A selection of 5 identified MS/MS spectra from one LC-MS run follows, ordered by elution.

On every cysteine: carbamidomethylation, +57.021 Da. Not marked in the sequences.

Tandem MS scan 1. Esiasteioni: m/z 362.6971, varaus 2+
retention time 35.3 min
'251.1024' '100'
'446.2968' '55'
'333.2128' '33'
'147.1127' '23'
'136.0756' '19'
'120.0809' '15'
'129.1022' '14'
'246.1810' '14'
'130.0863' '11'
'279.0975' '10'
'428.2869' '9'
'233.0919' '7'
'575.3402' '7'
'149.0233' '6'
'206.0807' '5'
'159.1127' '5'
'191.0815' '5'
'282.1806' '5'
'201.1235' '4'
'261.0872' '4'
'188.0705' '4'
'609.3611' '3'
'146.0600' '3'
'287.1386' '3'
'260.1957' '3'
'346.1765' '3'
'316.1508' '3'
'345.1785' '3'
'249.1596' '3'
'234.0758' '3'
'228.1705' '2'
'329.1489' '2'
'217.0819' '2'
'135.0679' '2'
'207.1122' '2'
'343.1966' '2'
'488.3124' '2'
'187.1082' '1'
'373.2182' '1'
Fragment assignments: 147.1127 y1, 246.1810 y2, 333.2128 y3, 446.2968 y4, 609.3611 y5, 279.0975 b2, 129.1022 y1-18, 130.0863 y1-17, 228.1705 y2-18, 428.2869 y4-18, 261.0872 b2-18, 251.1024 a2, 159.1127 SV-28 internal, 187.1082 SV internal, 201.1235 LS internal, 136.0756 imm Y
Peptide matches:
#1 DYLSVK [0.99]
Modifications: none | Bonds covered: 5 of 5

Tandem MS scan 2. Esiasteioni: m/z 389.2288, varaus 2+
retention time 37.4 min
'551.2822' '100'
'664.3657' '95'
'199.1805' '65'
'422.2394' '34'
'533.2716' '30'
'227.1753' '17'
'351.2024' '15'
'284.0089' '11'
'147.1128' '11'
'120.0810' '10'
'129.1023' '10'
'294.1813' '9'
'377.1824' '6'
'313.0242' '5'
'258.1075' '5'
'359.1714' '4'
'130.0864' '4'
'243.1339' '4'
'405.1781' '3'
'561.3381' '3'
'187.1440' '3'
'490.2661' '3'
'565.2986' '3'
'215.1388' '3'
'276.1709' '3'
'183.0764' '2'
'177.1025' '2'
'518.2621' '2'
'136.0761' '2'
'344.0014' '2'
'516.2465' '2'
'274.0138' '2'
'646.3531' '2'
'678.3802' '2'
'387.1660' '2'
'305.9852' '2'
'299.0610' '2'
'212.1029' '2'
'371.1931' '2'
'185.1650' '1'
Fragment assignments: 147.1128 y1, 294.1813 y2, 351.2024 y3, 422.2394 y4, 551.2822 y5, 664.3657 y6, 227.1753 b2, 129.1023 y1-18, 130.0864 y1-17, 276.1709 y2-18, 199.1805 a2, 215.1388 LQ[+0.9840]-28 internal, 243.1339 LQ[+0.9840] internal, 258.1075 Q[+0.9840]AG internal, 371.1931 LQ[+0.9840]AG internal, 405.1781 Q[+0.9840]AGF internal, 120.0810 imm F
Peptide matches:
#1 ILQ[+0.9840]AGFK [0.99]
Modifications: deamidation on Q3 | Bonds covered: 6 of 6 | Source protein: Microtubule-associated protein RP/EB family member 1 (MAPRE1, Q15691) | Location: 77-83 | Species: Homo sapiens

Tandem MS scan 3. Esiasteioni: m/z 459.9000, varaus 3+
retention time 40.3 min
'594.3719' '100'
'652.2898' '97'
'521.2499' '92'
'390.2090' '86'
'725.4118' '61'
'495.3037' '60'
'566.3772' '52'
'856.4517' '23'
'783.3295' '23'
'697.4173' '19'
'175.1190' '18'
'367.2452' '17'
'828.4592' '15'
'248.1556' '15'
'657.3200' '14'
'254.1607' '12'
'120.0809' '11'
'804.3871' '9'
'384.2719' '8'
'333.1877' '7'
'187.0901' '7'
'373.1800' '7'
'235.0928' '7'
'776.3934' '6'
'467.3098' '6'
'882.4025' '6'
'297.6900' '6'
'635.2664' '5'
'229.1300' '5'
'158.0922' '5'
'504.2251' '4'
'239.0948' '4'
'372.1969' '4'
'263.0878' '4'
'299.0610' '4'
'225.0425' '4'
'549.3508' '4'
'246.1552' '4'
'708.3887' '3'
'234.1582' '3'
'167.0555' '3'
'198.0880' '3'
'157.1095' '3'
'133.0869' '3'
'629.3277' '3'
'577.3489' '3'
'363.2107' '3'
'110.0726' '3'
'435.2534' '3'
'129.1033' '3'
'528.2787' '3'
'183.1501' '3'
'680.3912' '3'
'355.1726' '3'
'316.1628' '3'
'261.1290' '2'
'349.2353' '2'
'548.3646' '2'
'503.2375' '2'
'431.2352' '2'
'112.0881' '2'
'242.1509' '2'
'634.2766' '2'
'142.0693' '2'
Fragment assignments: 175.1190 y1, 246.1552 y2, 333.1877 y3, 390.2090 y4, 521.2499 y5, 261.1290 y5^2+, 652.2898 y6, 783.3295 y7, 882.4025 y8, 254.1607 b2, 367.2452 b3, 495.3037 b4, 248.1556 b4^2+, 594.3719 b5, 297.6900 b5^2+, 725.4118 b6, 363.2107 b6^2+, 856.4517 b7, 157.1095 y1-18, 158.0922 y1-17, 229.1300 y2-17, 316.1628 y3-17, 372.1969 y4-18, 373.1800 y4-17, 503.2375 y5-18, 504.2251 y5-17, 634.2766 y6-18, 635.2664 y6-17, 349.2353 b3-18, 577.3489 b5-17, 708.3887 b6-17, 467.3098 a4, 566.3772 a5, 697.4173 a6, 828.4592 a7, 235.0928 MM-28 internal, 242.1509 IQ internal, 263.0878 MM internal, 112.0881 imm R-17
Peptide matches:
#1 RPIQVMMMGSAR as its M+1 isotope [0.90]
Modifications: none | Bonds covered: 10 of 11 | Source protein: Cyclin-dependent kinase inhibitor 2A (CDKN2A, P42771) | Location: 47-58 | Species: Homo sapiens

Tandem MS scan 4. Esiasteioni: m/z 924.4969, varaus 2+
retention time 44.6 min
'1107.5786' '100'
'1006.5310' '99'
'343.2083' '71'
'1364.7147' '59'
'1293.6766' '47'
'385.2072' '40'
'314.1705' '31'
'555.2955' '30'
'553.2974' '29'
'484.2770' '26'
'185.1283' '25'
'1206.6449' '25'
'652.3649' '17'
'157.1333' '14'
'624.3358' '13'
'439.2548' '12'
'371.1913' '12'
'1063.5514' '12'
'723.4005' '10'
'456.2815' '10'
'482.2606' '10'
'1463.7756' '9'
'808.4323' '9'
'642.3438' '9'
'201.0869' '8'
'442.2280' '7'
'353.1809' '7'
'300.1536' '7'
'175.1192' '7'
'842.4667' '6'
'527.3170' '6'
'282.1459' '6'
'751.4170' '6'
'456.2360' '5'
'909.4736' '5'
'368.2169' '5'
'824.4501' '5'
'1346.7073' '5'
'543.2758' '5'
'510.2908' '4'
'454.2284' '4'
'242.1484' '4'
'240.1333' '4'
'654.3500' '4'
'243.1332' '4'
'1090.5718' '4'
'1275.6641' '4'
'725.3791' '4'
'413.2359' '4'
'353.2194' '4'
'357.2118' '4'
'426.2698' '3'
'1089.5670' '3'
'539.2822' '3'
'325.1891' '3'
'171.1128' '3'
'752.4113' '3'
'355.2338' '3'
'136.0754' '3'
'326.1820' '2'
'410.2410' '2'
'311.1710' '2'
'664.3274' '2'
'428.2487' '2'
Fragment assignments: 175.1192 y1, 343.2083 y3, 654.3500 y6, 751.4170 y7, 808.4323 y8, 909.4736 y9, 1006.5310 y10, 1107.5786 y11, 1206.6449 y12, 1293.6766 y13, 1364.7147 y14, 1463.7756 y15, 185.1283 b2, 314.1705 b3, 385.2072 b4, 484.2770 b5, 642.3438 b7, 842.4667 b9, 326.1820 y3-17, 1089.5670 y11-18, 1275.6641 y13-18, 1346.7073 y14-18, 624.3358 b7-18, 723.4005 b8-18, 824.4501 b9-18, 157.1333 a2, 357.2118 a4, 456.2815 a5, 171.1128 AV internal, 201.0869 EA internal, 242.1484 AVA internal, 243.1332 LE internal, 282.1459 EAV-18 internal, 300.1536 EAV internal, 353.1809 PTGP internal, 371.1913 EAVA internal, 413.2359 LEAV internal, 1090.5718 y11-18 13C
Peptide matches:
#1 ALEAVASVTPTGPVPDPAR [0.99]
Modifications: none | Bonds covered: 14 of 18 | Source protein: GAS2-like protein 1 (GAS2L1, Q99501) | Location: 531-549 | Species: Homo sapiens

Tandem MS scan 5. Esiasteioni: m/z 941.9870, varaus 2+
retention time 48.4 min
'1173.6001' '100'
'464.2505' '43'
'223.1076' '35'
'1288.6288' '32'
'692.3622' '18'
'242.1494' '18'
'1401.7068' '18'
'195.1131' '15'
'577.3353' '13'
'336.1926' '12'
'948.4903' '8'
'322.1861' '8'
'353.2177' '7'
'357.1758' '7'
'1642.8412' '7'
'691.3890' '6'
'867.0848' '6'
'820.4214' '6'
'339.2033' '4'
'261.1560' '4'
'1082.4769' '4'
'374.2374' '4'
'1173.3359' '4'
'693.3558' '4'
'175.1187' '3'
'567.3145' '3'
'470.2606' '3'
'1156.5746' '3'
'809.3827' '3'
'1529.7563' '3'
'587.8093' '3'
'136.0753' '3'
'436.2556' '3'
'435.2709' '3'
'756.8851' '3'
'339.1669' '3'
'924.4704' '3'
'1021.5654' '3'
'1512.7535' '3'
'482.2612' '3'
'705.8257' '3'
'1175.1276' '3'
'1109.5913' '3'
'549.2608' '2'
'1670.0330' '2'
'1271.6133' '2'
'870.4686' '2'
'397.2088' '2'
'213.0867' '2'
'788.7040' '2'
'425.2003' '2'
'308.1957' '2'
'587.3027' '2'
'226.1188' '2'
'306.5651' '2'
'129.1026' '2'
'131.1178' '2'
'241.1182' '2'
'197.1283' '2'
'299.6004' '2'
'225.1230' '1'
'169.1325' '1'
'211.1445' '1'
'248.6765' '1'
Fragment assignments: 175.1187 y1, 322.1861 y2, 435.2709 y3, 691.3890 y5, 820.4214 y6, 948.4903 y7, 1173.6001 y9, 587.3027 y9^2+, 1288.6288 y10, 1401.7068 y11, 1529.7563 y12, 1642.8412 y13, 241.1182 b2, 482.2612 b4, 1156.5746 y9-17, 1271.6133 y10-17, 1512.7535 y12-17, 223.1076 b2-18, 336.1926 b3-18, 464.2505 b4-18, 577.3353 b5-18, 692.3622 b6-18, 211.1445 PL internal, 213.0867 DP internal, 226.1188 PQ internal, 242.1494 LQ internal, 339.2033 PLQ internal, 357.1758 QLD internal, 470.2606 LQLD internal, 567.3145 PLQLD internal
Peptide matches:
#1 [+42.0106]-TPLQLDPQQEQQLFR [0.99]
Modifications: acetylation on the N-terminus | Bonds covered: 11 of 14 | Source protein: GAS2-like protein 1 (GAS2L1, Q99501) | Location: 505-519 | Species: Homo sapiens

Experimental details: Taxon: Homo sapiens. The sample was digested using trypsin. Note that fragmentation was by HCD.